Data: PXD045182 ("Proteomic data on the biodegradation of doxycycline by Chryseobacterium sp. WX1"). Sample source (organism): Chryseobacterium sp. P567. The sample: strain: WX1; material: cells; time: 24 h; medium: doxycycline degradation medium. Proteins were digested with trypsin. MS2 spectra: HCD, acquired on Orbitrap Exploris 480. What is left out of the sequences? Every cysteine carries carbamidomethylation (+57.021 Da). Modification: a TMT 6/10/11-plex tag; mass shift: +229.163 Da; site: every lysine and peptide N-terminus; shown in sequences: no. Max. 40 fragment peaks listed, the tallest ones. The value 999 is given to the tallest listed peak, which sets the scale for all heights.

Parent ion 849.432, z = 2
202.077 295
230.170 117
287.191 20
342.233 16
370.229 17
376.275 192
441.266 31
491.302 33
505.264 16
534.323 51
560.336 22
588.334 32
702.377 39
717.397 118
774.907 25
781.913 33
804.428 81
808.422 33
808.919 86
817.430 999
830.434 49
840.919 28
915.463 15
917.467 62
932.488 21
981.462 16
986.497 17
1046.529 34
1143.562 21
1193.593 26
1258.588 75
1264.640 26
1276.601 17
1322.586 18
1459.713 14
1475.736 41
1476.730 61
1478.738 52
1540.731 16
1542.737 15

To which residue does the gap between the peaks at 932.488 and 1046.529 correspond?
The two peaks differ by 114.041; this matches asparagine (N), residue mass 114.043.

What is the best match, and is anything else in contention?
GM[+15.9949]AFNQSPEDK
P(correct): 0.99

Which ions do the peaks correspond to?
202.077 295 ?
230.170 117 whole tag
287.191 20 b1+
342.233 16 ?
370.229 17 b2-CH4SO+
376.275 192 y1+
441.266 31 b3-CH4SO+
491.302 33 y2+
505.264 16 b3+
534.323 51 ?
560.336 22 ?
588.334 32 b4-CH4SO+
702.377 39 b5-CH4SO+
717.397 118 y4+
774.907 25 ?
781.913 33 ?
804.428 81 y5+
808.422 33 ?
808.919 86 ?
817.430 999 parent-CH4SO++
830.434 49 b6-CH4SO+
840.919 28 parent-NH3++
915.463 15 y6-NH3+
917.467 62 b7-CH4SO+
932.488 21 y6+
981.462 16 b7+
986.497 17 ?
1046.529 34 y7+
1143.562 21 b9-CH4SO+
1193.593 26 y8+
1258.588 75 b10-CH4SO+
1264.640 26 y9+
1276.601 17 ?
1322.586 18 b10+
1459.713 14 ?
1475.736 41 ?
1476.730 61 ?
1478.738 52 ?
1540.731 16 ?
1542.737 15 ?